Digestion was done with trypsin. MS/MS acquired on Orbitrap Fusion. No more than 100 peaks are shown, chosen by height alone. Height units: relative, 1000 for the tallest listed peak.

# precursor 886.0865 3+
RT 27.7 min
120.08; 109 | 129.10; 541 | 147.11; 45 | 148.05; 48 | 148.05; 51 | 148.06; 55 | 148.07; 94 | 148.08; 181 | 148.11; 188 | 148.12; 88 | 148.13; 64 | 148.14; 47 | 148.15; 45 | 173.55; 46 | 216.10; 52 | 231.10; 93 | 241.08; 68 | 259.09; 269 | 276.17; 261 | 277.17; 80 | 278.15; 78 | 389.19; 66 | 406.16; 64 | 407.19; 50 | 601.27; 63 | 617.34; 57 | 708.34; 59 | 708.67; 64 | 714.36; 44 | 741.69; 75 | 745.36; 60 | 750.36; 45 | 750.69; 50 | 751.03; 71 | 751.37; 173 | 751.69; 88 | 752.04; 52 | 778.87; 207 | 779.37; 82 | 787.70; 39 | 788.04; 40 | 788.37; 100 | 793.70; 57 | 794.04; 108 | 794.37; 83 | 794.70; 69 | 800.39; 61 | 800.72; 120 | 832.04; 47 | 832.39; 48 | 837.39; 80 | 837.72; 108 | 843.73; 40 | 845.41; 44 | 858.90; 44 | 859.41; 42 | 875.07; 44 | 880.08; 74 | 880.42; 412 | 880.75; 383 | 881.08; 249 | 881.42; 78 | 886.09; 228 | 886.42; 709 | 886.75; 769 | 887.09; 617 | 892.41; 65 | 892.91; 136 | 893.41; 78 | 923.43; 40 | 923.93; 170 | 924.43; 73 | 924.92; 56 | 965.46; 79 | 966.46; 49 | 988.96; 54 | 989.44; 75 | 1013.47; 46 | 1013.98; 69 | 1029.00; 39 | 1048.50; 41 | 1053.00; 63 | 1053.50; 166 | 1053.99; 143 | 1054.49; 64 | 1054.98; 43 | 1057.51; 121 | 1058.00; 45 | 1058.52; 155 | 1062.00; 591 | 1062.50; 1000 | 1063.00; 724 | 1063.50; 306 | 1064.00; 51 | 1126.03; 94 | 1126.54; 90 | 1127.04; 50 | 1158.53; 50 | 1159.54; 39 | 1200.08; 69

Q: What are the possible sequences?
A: EEFKPNKPRPC(cam)DVC(cam)GQLGHEMK
Est. probability: 99%
Close rivals: none in contention

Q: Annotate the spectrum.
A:
| m/z | ion |
|---|---|
| 147.11 | y1 |
| 278.15 | y2 |
| 407.19 | y3 |
| 601.27 | y5 |
| 714.36 | y6 |
| 1158.53 | y10 |
| 892.41 | y15++ |
| 1013.47 | y17++ |
| 1062.00 | y18++ |
| 1126.03 | y19++ |
| 751.03 | y19+++ |
| 259.09 | b2 |
| 406.16 | b3 |
| 745.36 | b6 |
| 129.10 | y1-H2O |
| 389.19 | y3-H2O |
| 1053.00 | y18-H2O++ |
| 1053.50 | y18-NH3++ |
| 241.08 | b2-H2O |
| 231.10 | a2 |
| 880.08 | precursor-H2O+++ |
| 880.42 | precursor-NH3+++ |
| 886.09 | precursor+++ |
| 120.08 | imm F |
| 751.37 | y19+++ iso1 |
| 751.69 | y19+++ iso2 |
| 752.04 | y19+++ iso3 |
| 880.75 | precursor-NH3+++ iso1 |
| 881.08 | precursor-NH3+++ iso2 |
| 881.42 | precursor-NH3+++ iso3 |
| 892.91 | y15++ iso1 |
| 893.41 | y15++ iso2 |
| 1013.98 | y17++ iso1 |
| 1053.99 | y18-NH3++ iso1 |
| 1054.49 | y18-NH3++ iso2 |
| 1062.50 | y18++ iso1 |
| 1063.00 | y18++ iso2 |
| 1063.50 | y18++ iso3 |
| 1126.54 | y19++ iso1 |
| 1127.04 | y19++ iso2 |
| 1159.54 | y10 iso1 |